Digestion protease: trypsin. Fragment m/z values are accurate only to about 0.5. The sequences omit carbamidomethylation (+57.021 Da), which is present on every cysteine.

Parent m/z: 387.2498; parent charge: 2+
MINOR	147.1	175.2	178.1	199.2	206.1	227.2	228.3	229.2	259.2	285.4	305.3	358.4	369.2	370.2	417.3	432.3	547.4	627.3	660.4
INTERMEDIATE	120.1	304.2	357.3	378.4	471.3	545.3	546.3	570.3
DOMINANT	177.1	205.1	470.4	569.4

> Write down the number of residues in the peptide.
Its length is 7 residues.

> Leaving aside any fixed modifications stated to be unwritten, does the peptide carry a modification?
No, there is none to report.

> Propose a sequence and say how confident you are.
GFVLPIK, probability 98%

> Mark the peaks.
mz,ion
120.1,imm. F
147.1,y1
177.1,a2
205.1,b2
304.2,b3
357.3,y3
358.4,y3 13C
378.4,precursor-H2O 2+
417.3,b4
470.4,y4
471.3,y4 13C
569.4,y5
570.3,y5 13C
627.3,b6

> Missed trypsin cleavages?
Zero missed sites.

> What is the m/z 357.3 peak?
The ion at m/z 357.3 is y3, corresponding to the last 3 residues (PIK), charge 1+.

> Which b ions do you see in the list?
b2, b3, b4 and b6.